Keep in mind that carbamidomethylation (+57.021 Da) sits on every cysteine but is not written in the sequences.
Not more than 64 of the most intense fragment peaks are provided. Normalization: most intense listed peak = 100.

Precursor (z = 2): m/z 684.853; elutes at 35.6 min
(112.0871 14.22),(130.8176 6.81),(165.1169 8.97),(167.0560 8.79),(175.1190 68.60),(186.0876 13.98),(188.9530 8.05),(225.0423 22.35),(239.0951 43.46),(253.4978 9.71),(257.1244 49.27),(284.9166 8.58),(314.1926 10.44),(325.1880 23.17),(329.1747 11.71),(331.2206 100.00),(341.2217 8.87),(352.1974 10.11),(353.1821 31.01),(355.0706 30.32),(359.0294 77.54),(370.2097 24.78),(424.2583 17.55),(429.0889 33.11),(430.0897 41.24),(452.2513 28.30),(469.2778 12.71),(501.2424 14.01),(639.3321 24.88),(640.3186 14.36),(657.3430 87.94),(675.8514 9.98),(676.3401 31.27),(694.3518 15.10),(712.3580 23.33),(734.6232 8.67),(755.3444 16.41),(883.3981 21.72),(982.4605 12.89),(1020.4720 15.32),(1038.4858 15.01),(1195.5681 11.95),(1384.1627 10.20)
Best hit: QGALVQDGGPDRR
How sure: 0.99
PTMs: none
Molecular formula: C55H93N21O20
Theoretical neutral mass: 1367.6906 Da
Cleavages seen: 7 of 12
Protein: Uncharacterized protein (LtaPh_2719700, A0A640KKQ5)
Order not fixed by the main ion series: Q1-G2, Q6-D7, G8-D11
Fragment assignments: 112.0871 (immonium R-17) | 175.1190 (y(1)) | 186.0876 (b(2)) | 257.1244 (b(3)) | 314.1926 (y(2)-17) | 329.1747 (y(6)^2) | 331.2206 (y(2)) | 352.1974 (b(4)-18) | 353.1821 (b(4)-17) | 370.2097 (b(4)) | 452.2513 (b(5)-17) | 469.2778 (b(5)) | 639.3321 (y(6)-18) | 640.3186 (y(6)-17) | 657.3430 (y(6)) | 675.8514 (precursor-18^2) | 676.3401 (precursor-17^2) | 694.3518 (b(7)-18) | 712.3580 (b(7)) | 755.3444 (y(7)-17) | 883.3981 (y(8)-17) | 1020.4720 (b(11)-18) | 1038.4858 (b(11))

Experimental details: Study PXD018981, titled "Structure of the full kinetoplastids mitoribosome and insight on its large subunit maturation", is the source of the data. The study covers Leishmania tarentolae and Trypanosoma cruzi cruzi. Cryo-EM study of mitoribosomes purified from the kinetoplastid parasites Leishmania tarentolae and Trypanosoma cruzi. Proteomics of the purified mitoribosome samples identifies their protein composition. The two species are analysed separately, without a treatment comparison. Digestion was done with trypsin. The mass spectrometer was Q Exactive.